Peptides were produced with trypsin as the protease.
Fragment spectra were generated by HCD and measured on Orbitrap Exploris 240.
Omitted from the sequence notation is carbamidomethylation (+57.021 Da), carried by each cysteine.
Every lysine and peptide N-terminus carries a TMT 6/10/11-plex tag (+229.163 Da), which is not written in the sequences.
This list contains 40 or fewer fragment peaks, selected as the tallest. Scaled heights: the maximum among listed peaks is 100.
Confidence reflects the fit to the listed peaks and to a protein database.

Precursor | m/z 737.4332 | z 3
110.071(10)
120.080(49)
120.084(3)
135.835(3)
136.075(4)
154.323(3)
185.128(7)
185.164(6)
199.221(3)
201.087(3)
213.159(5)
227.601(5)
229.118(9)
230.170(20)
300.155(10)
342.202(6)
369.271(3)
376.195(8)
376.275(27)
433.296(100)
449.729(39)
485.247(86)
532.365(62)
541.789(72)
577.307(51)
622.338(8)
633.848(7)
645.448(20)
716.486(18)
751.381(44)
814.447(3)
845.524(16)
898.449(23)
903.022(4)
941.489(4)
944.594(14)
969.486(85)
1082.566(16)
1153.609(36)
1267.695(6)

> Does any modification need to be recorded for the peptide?
No, none.

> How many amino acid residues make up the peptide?
The peptide has 17 residues.

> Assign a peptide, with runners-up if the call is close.
1. GTSFEFALAIVEALVGK, probability 99%

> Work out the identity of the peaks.
376.275 = y1, 433.296 = y2, 532.365 = y3, 645.448 = y4, 716.486 = y5, 845.524 = y6, 944.594 = y7, 622.338 = b4, 751.381 = b5, 898.449 = b6, 969.486 = b7, 1082.566 = b8, 1153.609 = b9, 903.022 = y15-18(2+), 941.489 = a7, 185.128 = AL internal, 185.164 = IV-28 internal, 201.087 = EA internal, 213.159 = IV internal, 229.118 = VE internal, 300.155 = VEA internal, 342.202 = IVE internal, 120.080 = imm. F, 230.170 = whole tag

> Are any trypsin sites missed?
No, none.

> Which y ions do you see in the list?
y1, y2, y3, y4, y5, y6 and y7.

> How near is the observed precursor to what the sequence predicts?
Referenced to the computed m/z of 737.4327, the error is +0.6 ppm.